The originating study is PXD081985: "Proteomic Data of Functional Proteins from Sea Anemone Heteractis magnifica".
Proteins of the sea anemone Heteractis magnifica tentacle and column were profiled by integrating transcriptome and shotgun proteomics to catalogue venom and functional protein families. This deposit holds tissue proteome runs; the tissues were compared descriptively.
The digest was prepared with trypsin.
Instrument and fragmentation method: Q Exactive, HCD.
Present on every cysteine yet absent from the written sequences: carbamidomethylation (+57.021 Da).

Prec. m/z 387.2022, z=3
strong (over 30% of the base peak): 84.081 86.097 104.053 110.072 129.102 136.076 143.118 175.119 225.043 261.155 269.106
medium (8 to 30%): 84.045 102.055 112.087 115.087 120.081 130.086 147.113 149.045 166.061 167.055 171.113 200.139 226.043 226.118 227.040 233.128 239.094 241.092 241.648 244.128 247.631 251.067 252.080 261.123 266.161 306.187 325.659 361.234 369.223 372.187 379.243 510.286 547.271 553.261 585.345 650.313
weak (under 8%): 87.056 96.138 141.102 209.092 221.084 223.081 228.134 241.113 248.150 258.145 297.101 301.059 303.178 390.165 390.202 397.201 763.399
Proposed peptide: MHKIPYENK (firm)
Mods: none
Mass error: -0.7 ppm
Residues the ladder does not order: M1-H2
Assigned peaks: y1 = 147.113; y2 = 261.155; y3 = 390.202; y4 = 553.261; y5 = 650.313; y5²⁺ = 325.659; y6 = 763.399; b2 = 269.106; b3 = 397.201; b4 = 510.286; y1-H2O = 129.102; y1-NH3 = 130.086; y2-NH3 = 244.128; y3-H2O = 372.187; a2 = 241.113; HKI internal = 379.243; PYE internal = 390.165; Imm-E-H2O = 84.045; Imm-K-NH3 = 84.081; Imm-L/I = 86.097; Imm-N = 87.056; Imm-E = 102.055; Imm-M = 104.053; Imm-H = 110.072; Imm-Y = 136.076